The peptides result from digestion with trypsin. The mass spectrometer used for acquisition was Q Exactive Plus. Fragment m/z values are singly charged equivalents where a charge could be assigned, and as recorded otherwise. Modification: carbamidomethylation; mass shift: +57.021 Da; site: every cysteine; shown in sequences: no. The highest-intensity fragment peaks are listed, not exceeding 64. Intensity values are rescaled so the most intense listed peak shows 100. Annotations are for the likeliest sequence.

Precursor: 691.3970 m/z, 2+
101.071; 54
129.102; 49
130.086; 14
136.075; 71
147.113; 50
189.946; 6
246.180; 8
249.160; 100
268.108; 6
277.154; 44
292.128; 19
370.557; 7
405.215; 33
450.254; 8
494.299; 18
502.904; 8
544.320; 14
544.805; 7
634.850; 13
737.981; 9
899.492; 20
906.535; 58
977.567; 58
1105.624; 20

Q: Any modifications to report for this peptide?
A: No, there is none to report.

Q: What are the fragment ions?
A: 249.160 a2; 136.075 immonium Y; 977.567 y9; 906.535 y8; 101.071 immonium Q; 147.113 y1; 129.102 y1-H2O; 277.154 b2; 405.215 b3; 1105.624 y10; 292.128 int. YQ; 494.299 y4; 130.086 y1-NH3; 544.320 y10-H2O++; 634.850 y11++; 246.180 y2; 544.805 y10-NH3++

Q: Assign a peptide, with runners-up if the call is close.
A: IYQAGQKVTFVK
Conf.: 99%
Lower-ranked matches: none

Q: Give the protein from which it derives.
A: Uncharacterized protein (NVIE_021810, A0A060HSL5), residues 17 to 28.